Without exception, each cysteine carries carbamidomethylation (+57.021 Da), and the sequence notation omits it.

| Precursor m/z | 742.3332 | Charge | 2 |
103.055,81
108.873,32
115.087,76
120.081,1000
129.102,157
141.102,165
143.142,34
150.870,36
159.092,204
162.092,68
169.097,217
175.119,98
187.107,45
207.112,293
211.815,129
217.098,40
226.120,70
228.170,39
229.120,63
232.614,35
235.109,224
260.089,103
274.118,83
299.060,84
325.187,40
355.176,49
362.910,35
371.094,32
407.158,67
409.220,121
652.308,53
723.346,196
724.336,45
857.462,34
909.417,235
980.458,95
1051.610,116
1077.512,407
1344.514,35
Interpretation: FSGDPAWAQDYAR
Match confidence: 0.99
PTMs: none
Formula: C67H90N18O21
Calculated monoisotopic mass: 1482.6528 Da
Precursor error: -0.6 ppm
Share of listed intensity explained: 74%
Protein match: Uncharacterized protein (H16_A2791, Q0K801)
Protein's organism: Cupriavidus necator
Neutral mass: 1482.652 Da
Residues the ladder does not order: F1-S2, G3-D4, Q9-D10, Y11-A12
Ions assigned: 120.081 (imm. F), 141.102 (int PA-CO), 159.092 (imm. W), 169.097 (int PA), 175.119 (y1), 207.112 (a2), 217.098 (b2-H2O), 235.109 (b2), 260.089 (int SGD), 274.118 (b3-H2O), 355.176 (int PAW), 407.158 (b4), 409.220 (y3), 652.308 (y5), 723.346 (y6), 909.417 (y7), 980.458 (y8), 1077.512 (y9)

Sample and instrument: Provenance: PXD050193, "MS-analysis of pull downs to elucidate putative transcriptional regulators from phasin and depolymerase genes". Source organism: Cupriavidus necator H16. Digested with trypsin. Spectrometer: Q Exactive HF. Where isotope peaks gave a fragment's charge, it was converted to its singly charged m/z.